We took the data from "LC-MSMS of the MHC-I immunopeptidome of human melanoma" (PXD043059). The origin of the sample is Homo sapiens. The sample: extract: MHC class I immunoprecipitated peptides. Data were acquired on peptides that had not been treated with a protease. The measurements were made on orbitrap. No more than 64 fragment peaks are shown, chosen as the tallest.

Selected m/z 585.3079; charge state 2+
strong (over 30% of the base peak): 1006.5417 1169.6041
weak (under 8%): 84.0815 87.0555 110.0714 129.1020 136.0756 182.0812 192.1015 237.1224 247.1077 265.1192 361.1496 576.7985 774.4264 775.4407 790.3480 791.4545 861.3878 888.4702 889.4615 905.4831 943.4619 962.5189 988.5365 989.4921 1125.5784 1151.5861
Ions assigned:
immonium N	87.06
immonium Y	136.08
y1	182.08
a2	237.12
b2-H2O	247.11
b2	265.12
b3-H2O	361.15
precursor-NH3²⁺	576.80
y6-NH3	774.43
y6	791.45
y7-NH3	888.47
y7	905.48
b8	988.54
y8	1006.54
precursor	1169.60
Ranking:
1. YTNPTVRRY: 0.99
PTMs: none | Elemental formula: C52H80N16O15 | Theoretical neutral mass: 1168.5989 Da | Mass error: +2.0 ppm | Matched intensity: 82% | Bonds covered: 4 of 8 | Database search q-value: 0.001 | Protein match: Phosphatidylinositol 3-kinase catalytic subunit type 3 (PIK3C3, Q8NEB9) | Location: 371-379 | Order not fixed by the main ion series: P4-R8